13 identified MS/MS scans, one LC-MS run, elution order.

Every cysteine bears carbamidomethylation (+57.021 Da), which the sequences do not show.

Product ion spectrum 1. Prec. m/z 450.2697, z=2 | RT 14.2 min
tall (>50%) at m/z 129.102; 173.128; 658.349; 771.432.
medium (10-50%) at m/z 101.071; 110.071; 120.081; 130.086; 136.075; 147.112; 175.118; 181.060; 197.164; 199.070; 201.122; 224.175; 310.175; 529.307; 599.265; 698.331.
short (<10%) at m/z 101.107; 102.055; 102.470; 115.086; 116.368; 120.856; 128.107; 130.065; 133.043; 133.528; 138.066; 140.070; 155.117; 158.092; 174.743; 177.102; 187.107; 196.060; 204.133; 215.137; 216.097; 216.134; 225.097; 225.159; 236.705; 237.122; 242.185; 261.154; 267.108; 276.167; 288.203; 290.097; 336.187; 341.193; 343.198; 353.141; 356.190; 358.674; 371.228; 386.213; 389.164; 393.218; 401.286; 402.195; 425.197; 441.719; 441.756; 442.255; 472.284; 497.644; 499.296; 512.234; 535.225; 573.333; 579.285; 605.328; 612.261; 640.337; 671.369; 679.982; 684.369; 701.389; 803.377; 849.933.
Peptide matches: {"KLEGPSIR": 0.99}
PTMs: none
Theoretical neutral mass: 898.5236 Da
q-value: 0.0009
From protein: Uncharacterized protein LOC116300680 isoform X1 (LOC116300680, A0A6P8IFD1)
Order not shown by the fragments: P5-S6
Fragment assignments: 101.11 a1, 102.06 immonium E, 158.09 y1-17, 175.12 y1, 224.18 b2-18, 225.16 b2-17, 242.19 b2, 288.20 y2, 371.23 b3, 441.76 prec-17^2, 442.26 prec-17^2 isotope, 472.28 y4, 529.31 y5, 640.34 y6-18, 658.35 y6, 771.43 y7

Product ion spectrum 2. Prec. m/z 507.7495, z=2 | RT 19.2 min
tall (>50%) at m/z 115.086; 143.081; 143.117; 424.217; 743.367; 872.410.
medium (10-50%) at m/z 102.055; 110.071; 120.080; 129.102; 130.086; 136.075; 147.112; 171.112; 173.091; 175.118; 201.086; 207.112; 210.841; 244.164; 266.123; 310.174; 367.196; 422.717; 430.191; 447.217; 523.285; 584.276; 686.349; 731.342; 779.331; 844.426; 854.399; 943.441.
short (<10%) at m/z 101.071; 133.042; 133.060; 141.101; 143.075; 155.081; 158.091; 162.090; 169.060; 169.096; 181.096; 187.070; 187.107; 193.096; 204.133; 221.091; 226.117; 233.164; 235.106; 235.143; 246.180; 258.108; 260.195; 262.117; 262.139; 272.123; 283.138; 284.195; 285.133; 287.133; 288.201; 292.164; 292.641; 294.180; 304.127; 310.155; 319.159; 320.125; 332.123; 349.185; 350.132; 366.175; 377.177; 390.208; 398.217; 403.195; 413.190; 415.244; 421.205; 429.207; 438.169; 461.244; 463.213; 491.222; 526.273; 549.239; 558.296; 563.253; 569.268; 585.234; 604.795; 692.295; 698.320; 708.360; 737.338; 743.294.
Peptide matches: {"AAEGYVGGYK": 0.99}
PTMs: none
Theoretical neutral mass: 1013.4818 Da
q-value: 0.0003
From protein: Tubulin polymerization-promoting protein family member 2-like (LOC116298759, A0A6P8I5G1)
Order not shown by the fragments: none
Fragment assignments: 102.06 immonium E, 115.09 a2, 129.10 y1-18, 130.09 y1-17, 136.08 immonium Y, 143.08 b2, 147.11 y1, 169.06 int. EG-18, 173.09 int. AE-28, 187.07 int. EG, 193.10 int. GY-28, 201.09 int. AE, 221.09 int. GY, 258.11 int. AEG, 272.12 b3, 292.16 y2-18, 310.17 y2, 332.12 int. EGY-18, 349.19 y3-18, 350.13 int. EGY, 367.20 y3, 377.18 int. GYVG, 424.22 y4, 523.29 y5, 686.35 y6, 743.37 y7, 854.40 y8-18, 872.41 y8, 943.44 y9

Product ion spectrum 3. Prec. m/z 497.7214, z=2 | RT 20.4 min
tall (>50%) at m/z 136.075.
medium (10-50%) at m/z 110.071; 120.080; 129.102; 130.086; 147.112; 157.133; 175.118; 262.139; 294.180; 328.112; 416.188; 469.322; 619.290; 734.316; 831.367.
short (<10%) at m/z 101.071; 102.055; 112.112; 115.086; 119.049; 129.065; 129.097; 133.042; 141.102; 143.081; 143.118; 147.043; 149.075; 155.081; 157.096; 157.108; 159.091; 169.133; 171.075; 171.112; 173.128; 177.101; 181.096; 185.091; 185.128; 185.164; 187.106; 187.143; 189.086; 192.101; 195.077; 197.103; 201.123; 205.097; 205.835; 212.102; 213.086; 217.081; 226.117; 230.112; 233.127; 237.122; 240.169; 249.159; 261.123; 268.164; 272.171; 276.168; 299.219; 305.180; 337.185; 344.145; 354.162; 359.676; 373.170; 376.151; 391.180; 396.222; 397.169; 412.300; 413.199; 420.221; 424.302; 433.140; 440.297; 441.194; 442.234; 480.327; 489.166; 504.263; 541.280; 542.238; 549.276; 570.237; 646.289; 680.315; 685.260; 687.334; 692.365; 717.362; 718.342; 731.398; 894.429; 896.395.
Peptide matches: {"YPDDIEDK": 0.99}
PTMs: none
Theoretical neutral mass: 993.4291 Da
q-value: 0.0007
Order not shown by the fragments: none
Fragment assignments: 102.06 immonium E, 129.10 y1-18, 130.09 y1-17, 136.08 immonium Y, 147.11 y1, 233.13 a2, 261.12 b2, 262.14 y2, 328.11 int. PDD, 344.15 int. DDI, 373.17 y3-18, 376.15 b3, 391.18 y3, 416.19 y7^2, 441.19 int. PDDI, 504.26 y4, 570.24 int. PDDIE, 619.29 y5, 685.26 int. PDDIED, 734.32 y6, 831.37 y7

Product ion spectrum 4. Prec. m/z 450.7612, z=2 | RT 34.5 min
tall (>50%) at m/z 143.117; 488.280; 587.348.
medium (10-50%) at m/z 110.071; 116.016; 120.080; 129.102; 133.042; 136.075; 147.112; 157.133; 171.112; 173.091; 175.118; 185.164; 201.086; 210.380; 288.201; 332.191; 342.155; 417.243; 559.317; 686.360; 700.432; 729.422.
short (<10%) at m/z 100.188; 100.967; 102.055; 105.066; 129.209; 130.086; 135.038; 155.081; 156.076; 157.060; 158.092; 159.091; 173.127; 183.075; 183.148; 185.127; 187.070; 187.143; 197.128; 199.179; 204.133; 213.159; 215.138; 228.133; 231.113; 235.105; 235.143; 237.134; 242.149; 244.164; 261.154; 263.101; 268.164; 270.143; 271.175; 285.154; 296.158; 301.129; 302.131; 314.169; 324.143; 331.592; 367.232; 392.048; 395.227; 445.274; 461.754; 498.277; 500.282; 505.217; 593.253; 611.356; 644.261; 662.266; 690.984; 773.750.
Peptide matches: {"EALVAELR": 0.99}
PTMs: none
Theoretical neutral mass: 899.5076 Da
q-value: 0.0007
From protein: Leucine-rich repeat flightless-interacting protein 2-like (LOC116294515, A0A6P8HS56)
Order not shown by the fragments: E1-A2
Fragment assignments: 102.06 a1, 158.09 y1-17, 173.09 a2, 175.12 y1, 183.08 b2-18, 201.09 b2, 271.18 y2-17, 288.20 y2, 296.16 b3-18, 314.17 b3, 395.23 b4-18, 417.24 y3, 488.28 y4, 587.35 y5, 700.43 y6

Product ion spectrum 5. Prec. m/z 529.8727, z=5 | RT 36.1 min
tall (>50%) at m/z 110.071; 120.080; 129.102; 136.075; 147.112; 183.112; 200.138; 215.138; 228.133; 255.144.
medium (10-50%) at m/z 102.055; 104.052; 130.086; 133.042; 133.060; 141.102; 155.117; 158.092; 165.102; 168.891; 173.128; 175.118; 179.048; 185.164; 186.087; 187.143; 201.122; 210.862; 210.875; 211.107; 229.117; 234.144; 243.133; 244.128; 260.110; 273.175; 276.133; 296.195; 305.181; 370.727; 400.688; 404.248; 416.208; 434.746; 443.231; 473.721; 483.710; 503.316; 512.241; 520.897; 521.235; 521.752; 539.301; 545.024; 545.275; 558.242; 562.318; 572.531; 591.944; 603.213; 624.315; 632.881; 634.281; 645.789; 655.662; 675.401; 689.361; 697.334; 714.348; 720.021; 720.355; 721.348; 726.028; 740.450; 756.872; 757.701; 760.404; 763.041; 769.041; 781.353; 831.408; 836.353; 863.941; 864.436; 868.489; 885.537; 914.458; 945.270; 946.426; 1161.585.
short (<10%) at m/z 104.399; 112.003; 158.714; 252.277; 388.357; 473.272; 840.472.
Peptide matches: {"LNIEPNHTTLAGHSYEHDIVVASK": 0.99}
PTMs: none
Theoretical neutral mass: 2644.3245 Da
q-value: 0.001
From protein: Xylose isomerase (LOC116290900, A0A6P8HMK7)
Order not shown by the fragments: L1-N2, P5-N6, T9-L10, G12-H13, S14-E16, H17-I19
Fragment assignments: 102.06 immonium E, 110.07 immonium H, 129.10 y1-18, 130.09 y1-17, 136.08 immonium Y, 147.11 y1, 200.14 a2, 211.11 b2-17, 228.13 b2, 234.14 y2, 305.18 y3, 404.25 y4, 434.75 y8^2, 503.32 y5, 624.32 y11^2, 655.66 y18^3, 721.35 y13^2, 726.03 y20^3, 756.87 y14^2, 769.04 y21^3, 863.94 y16^2, 864.44 y16^2 isotope, 868.49 y8, 914.46 y17^2

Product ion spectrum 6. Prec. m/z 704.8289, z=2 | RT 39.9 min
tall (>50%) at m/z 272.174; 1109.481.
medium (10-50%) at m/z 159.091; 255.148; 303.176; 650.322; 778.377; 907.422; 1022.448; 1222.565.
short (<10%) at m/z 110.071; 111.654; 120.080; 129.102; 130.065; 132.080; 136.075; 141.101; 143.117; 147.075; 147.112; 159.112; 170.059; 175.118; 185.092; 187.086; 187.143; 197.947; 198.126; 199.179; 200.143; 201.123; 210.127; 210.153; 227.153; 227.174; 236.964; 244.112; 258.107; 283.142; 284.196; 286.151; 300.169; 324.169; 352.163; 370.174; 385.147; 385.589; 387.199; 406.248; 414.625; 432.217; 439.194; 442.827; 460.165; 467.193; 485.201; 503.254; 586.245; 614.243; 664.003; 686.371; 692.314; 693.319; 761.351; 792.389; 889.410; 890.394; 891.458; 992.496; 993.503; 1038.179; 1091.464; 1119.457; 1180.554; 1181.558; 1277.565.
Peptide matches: {"WISDEQFAEQR": 0.99}
PTMs: none
Theoretical neutral mass: 1407.6419 Da
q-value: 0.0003
From protein: Uncharacterized protein LOC116308077 (LOC116308077, A0A6P8J941)
Order not shown by the fragments: none
Fragment assignments: 120.08 immonium F, 159.09 immonium W, 175.12 y1, 201.12 int. IS, 258.11 int. EQ, 272.17 a2, 286.15 y2-17, 300.17 b2, 303.18 y2, 387.20 b3, 432.22 y3, 460.17 int. SDEQ, 503.25 y4, 650.32 y5, 761.35 y6-17, 778.38 y6, 889.41 y7-18, 890.39 y7-17, 907.42 y7, 1022.45 y8, 1091.46 y9-18, 1109.48 y9, 1222.57 y10

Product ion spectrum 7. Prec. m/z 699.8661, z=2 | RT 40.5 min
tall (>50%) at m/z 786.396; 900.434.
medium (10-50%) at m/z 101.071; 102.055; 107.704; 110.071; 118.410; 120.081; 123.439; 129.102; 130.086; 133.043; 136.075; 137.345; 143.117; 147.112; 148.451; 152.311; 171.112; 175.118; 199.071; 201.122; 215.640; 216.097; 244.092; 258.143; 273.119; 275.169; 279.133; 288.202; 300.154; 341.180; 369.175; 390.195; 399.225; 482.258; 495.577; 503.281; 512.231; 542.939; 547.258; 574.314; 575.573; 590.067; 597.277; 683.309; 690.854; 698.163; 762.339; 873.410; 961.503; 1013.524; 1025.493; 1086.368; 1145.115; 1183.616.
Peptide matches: {"QSGLINPDALDQK": 0.99}
PTMs: none
Theoretical neutral mass: 1397.7151 Da
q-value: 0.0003
From protein: A disintegrin and metalloproteinase with thrombospondin motifs adt-1-like isoform X1 (LOC116297102, A0A6P8I8Z5)
Order not shown by the fragments: Q1-S2, P7-D8
Fragment assignments: 101.07 a1, 129.10 y1-18, 130.09 y1-17, 147.11 y1, 199.07 b2-17, 216.10 b2, 258.14 y2-17, 273.12 b3, 275.17 y2, 300.15 int. DAL, 369.18 b4-17, 390.20 y3, 482.26 b5-17, 503.28 y4, 512.23 int. PDALD, 574.31 y5, 690.85 prec-18^2, 786.40 y7, 900.43 y8, 1013.52 y9, 1183.62 y11

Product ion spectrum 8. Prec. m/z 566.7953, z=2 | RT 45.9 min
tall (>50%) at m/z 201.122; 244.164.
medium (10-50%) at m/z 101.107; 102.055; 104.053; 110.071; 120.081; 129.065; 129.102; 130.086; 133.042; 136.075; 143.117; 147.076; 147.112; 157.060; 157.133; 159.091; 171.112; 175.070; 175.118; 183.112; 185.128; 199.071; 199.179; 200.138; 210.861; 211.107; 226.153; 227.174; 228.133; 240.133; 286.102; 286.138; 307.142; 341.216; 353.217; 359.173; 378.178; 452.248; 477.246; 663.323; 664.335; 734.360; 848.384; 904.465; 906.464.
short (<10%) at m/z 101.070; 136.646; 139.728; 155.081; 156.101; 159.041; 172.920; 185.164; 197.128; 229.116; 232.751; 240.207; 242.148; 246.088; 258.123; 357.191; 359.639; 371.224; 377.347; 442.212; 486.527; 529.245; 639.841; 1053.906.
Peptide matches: {"EVGIAWVACK": 0.99}
PTMs: only the fixed ones
Theoretical neutral mass: 1131.5747 Da
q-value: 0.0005
From protein: Uncharacterized protein LOC116291913 (LOC116291913, A0A6P8HGN3)
Order not shown by the fragments: E1-V2
Fragment assignments: 101.11 immonium K, 102.06 a1, 129.10 y1-18, 130.09 y1-17, 133.04 immonium C(cam), 147.11 y1, 159.09 immonium W, 201.12 a2, 211.11 b2-18, 229.12 b2, 242.15 int. GIA, 286.14 b3, 307.14 y2, 341.22 int. VGIA, 357.19 int. AWV, 359.17 y6-17^2, 378.18 y3, 452.25 b5-18, 477.25 y4, 663.32 y5, 734.36 y6, 904.47 y8

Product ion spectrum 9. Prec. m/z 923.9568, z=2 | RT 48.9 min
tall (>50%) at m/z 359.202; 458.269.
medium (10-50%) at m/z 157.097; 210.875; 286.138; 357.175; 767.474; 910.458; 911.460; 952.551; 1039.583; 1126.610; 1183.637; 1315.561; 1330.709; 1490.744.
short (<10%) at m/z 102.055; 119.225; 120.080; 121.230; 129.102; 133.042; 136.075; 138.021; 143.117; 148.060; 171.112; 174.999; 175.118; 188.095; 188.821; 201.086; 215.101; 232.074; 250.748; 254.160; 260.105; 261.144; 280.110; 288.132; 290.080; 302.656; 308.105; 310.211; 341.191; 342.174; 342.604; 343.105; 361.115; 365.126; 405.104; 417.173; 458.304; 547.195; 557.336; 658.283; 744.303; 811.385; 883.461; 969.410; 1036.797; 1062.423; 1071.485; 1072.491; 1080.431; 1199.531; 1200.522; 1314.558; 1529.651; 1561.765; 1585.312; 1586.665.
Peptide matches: {"GVEACFGSSGQPLVVPSR": 0.99}
PTMs: only the fixed ones
Theoretical neutral mass: 1845.9043 Da
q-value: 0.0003
From protein: Pleckstrin homology domain-containing family F member 2-like (LOC116304452, A0A6P8ISZ8)
Order not shown by the fragments: G1-V2, G10-Q11, P12-L13, P16-S17
Fragment assignments: 102.06 immonium E, 120.08 immonium F, 129.10 a2, 133.04 immonium C(cam), 157.10 b2, 175.12 y1, 201.09 int. EA, 232.07 int. AC, 280.11 int. CF-28, 286.14 b3, 308.11 int. CF, 310.21 int. PLV, 341.19 y3-18, 342.17 y3-17, 343.11 int. EAC-18, 357.18 b4, 359.20 y3, 361.12 int. EAC, 365.13 int. CFG, 458.27 y4, 557.34 y5, 767.47 y7, 952.55 y9, 1039.58 y10, 1062.42 b11-18, 1080.43 b11, 1126.61 y11, 1183.64 y12, 1330.71 y13, 1490.74 y14, 1561.77 y15

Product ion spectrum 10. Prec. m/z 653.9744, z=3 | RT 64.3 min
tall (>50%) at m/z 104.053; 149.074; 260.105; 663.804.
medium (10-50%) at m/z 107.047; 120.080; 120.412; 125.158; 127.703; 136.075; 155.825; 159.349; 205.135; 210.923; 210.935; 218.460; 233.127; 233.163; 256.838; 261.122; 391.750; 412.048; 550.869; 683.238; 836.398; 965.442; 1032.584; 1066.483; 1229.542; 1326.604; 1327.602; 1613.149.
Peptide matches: {"MQIFNPYTEFHEFTR": 0.90}
PTMs: none
Theoretical neutral mass: 1958.8985 Da
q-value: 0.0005
From protein: EF-hand domain-containing protein D2-like (LOC116296524, A0A6P8HVH6)
Order not shown by the fragments: M1-Q2, I3-N5, F10-R15
Fragment assignments: 104.05 immonium M, 120.08 immonium F, 136.08 immonium Y, 233.13 int. PY-28, 260.11 b2, 261.12 int. PY, 663.80 y10^2, 836.40 y6, 965.44 y7, 1066.48 y8, 1229.54 y9, 1326.60 y10, 1327.60 y10 isotope

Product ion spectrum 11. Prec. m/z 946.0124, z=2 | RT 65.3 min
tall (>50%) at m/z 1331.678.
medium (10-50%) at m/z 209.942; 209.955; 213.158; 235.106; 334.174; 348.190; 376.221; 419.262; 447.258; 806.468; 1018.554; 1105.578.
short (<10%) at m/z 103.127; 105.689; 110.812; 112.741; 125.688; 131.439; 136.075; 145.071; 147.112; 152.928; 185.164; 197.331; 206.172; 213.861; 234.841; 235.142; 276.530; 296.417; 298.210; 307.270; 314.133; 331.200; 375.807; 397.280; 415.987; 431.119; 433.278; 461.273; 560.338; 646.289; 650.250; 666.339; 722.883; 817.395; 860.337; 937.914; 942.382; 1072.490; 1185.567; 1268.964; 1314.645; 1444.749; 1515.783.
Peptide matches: {"IVYALPESPDGNYVLLK": 0.99}
PTMs: none
Theoretical neutral mass: 1890.0139 Da
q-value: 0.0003
From protein: Multifunctional protein ADE2-like (LOC116293642, A0A6P8HPG3)
Order not shown by the fragments: I1-V2, P6-E7, P9-D10, G11-L16
Fragment assignments: 136.08 immonium Y, 147.11 y1, 185.16 a2, 213.16 b2, 235.11 int. YA, 314.13 int. PES, 334.17 int. VYA, 348.19 int. YAL, 376.22 b3, 419.26 a4, 447.26 b4, 560.34 b5, 666.34 y12^2, 722.88 y13^2, 806.47 y7, 1018.55 y9, 1105.58 y10, 1314.65 y12-17, 1331.68 y12, 1444.75 y13, 1515.78 y14

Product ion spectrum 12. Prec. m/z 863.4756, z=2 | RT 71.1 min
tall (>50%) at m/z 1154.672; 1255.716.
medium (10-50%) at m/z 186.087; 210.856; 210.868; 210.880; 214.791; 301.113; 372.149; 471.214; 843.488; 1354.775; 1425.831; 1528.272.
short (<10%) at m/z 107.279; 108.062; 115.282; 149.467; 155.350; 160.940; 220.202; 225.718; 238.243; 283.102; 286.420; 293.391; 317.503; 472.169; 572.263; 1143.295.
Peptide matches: {"NADAVTPTILNQLLDK": 0.90}
PTMs: none
Theoretical neutral mass: 1724.9309 Da
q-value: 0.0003
From protein: Vacuolar protein sorting-associated protein 35 (LOC116306444, A0A6P8IYX6)
Order not shown by the fragments: N1-A2, P7-I9, L10-K16
Fragment assignments: 186.09 b2, 283.10 b3-18, 301.11 b3, 372.15 b4, 471.21 b5, 572.26 b6, 843.49 y7, 1154.67 y10, 1255.72 y11, 1354.78 y12, 1425.83 y13

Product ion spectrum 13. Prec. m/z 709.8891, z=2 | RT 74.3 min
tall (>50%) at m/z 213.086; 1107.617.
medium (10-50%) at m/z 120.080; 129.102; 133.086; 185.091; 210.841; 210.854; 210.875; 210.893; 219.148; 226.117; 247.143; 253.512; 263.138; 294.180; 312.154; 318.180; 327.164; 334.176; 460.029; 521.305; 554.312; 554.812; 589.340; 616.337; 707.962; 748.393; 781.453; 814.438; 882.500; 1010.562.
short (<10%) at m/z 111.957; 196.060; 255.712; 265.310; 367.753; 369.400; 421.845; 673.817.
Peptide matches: {"DPVPQTFINIFK": 0.99}
PTMs: none
Theoretical neutral mass: 1417.7606 Da
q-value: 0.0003
From protein: Maestro heat-like repeat-containing protein family member 1 (LOC116308942, A0A6P8J5D3)
Order not shown by the fragments: D1-P2, F7-I8, N9-I10, F11-K12
Fragment assignments: 120.08 immonium F, 129.10 y1-18, 185.09 a2, 213.09 b2, 226.12 int. PQ, 294.18 y2, 312.15 b3, 327.16 int. PQT, 521.31 y4, 554.31 y9^2, 554.81 y9^2 isotope, 781.45 y6, 882.50 y7, 1010.56 y8, 1107.62 y9

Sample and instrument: The sample comes from Actinia fragacea. Digestion of the proteins employed trypsin. Source instrument: Q Exactive HF.